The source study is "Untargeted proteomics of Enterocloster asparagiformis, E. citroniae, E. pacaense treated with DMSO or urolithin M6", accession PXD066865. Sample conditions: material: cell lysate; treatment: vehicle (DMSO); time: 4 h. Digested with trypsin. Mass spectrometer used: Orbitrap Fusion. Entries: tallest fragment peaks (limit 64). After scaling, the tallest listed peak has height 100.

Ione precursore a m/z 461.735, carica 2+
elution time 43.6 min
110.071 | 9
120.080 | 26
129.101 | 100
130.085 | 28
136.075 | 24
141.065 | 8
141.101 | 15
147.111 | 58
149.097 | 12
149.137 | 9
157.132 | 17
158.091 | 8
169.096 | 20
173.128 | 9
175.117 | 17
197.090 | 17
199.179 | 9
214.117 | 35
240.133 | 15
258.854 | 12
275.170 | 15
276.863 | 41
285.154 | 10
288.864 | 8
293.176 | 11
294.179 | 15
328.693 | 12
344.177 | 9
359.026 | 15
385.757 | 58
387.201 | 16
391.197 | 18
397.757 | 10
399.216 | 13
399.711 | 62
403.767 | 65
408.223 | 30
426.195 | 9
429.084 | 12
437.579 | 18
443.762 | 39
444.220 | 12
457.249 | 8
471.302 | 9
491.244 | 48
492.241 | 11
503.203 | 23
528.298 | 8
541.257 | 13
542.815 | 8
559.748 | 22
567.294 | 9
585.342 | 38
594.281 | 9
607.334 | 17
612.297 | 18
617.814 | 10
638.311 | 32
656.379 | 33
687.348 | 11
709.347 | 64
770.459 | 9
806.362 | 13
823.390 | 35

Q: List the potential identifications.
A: VNAFSEGAK (99%)

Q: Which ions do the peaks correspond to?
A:
m/z 147.11: y1
m/z 275.17: y3
m/z 491.24: y5
m/z 638.31: y6
m/z 709.35: y7
m/z 823.39: y8
m/z 214.12: b2
m/z 285.15: b3
m/z 129.10: y1-H2O
m/z 130.09: y1-NH3
m/z 806.36: y8-NH3
m/z 197.09: b2-NH3
m/z 120.08: F immonium

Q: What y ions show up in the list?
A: y1, y3, y5, y6, y7 and y8.